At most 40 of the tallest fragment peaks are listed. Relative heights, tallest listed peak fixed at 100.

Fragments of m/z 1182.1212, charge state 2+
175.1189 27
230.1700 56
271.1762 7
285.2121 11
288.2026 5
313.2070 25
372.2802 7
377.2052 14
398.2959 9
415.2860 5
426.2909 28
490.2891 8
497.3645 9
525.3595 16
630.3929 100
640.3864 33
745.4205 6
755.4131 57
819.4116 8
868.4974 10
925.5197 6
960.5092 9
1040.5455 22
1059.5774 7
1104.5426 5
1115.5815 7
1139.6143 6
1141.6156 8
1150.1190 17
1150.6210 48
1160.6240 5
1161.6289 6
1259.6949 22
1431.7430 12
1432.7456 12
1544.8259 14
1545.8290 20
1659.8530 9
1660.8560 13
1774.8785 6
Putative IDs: {"[TMT6plex]-M[Oxidation]LVDDIGDVTVTNDGATILR": "99%"}
PTMs: a TMT 6/10/11-plex tag on the N-terminus and oxidation on M1
Molecular formula: C97[13C]4H172N25[15N]O36S
Backbone bonds with an ion: 14 of 19
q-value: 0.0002
Taxon: Drosophila melanogaster
Measured neutral mass: 2362.228 Da
Order not shown by the fragments: G7-D8, T12-N13, G15-I18
What each peak is: y6 (630.3929) | b5-CH4SO (755.4131) | intact tag (230.1700) | b4-CH4SO (640.3864) | b2-CH4SO (426.2909) | y1 (175.1189) | b8-CH4SO (1040.5455) | y12 (1259.6949) | y15+i (1545.8290) | parent-CH4SO²⁺ (1150.1190) | b3-CH4SO (525.3595) | y15 (1544.8259) | b1 (377.2052) | y16+i (1660.8560) | y14+i (1432.7456) | y14 (1431.7430) | b6-CH4SO (868.4974) | y16 (1659.8530) | y9 (960.5092) | b5 (819.4116) | b2 (490.2891) | y2-NH3 (271.1762) | y10 (1059.5774) | b9-CH4SO (1139.6143) | y7 (745.4205) | b7-CH4SO (925.5197) | y11+i (1161.6289) | y17 (1774.8785) | y11 (1160.6240) | b8 (1104.5426) | y2 (288.2026)

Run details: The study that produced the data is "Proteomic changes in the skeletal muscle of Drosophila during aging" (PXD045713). The sample is from Drosophila melanogaster. The sample: run type: fraction series; strain: w1118; material: thorax (skeletal muscle), male; mixed conditions: age 1 week and 8 weeks; fraction: 14. enzyme=trypsin. The instrument was Orbitrap Fusion, and the fragmentation method was HCD.